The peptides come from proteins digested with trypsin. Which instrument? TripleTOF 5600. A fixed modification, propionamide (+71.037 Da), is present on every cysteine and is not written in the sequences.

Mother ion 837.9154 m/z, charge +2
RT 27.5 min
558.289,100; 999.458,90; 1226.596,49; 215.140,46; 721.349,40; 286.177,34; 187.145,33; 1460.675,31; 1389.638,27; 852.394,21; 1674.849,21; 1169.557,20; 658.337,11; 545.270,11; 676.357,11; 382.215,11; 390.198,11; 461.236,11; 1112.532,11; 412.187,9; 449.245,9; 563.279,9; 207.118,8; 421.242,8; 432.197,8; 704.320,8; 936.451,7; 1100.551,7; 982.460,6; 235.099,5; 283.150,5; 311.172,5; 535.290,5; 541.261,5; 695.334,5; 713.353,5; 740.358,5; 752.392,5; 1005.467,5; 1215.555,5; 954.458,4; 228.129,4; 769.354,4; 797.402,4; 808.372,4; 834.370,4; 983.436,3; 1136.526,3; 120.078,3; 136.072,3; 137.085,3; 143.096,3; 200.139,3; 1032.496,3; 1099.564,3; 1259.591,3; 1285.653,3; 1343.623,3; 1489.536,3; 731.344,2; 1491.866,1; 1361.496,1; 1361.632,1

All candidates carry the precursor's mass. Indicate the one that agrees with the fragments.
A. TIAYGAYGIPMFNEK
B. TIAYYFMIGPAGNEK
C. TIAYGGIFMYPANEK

Chosen: C (TIAYGGIFMYPANEK). Matches (b and y ions) = 11 for A, 9 for B and 19 for C.

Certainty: secure, 99%
Explained peaks:
- imm. F, 120.08
- a2, 187.15
- b2, 215.14
- b3, 286.18
- y3, 390.20
- a4, 421.24
- b4, 449.25
- y4, 461.24
- a6, 535.29
- y5-NH3, 541.26
- b6-H2O, 545.27
- y5, 558.29
- b6, 563.28
- b7, 676.36
- y12++, 695.33
- y6-NH3, 704.32
- y6, 721.35
- y7-H2O, 834.37
- y7, 852.39
- b9-H2O, 936.45
- b9, 954.46
- y8, 999.46
- y9, 1112.53
- y10, 1169.56
- y11, 1226.60
- b12, 1285.65
- y12, 1389.64
- y13, 1460.68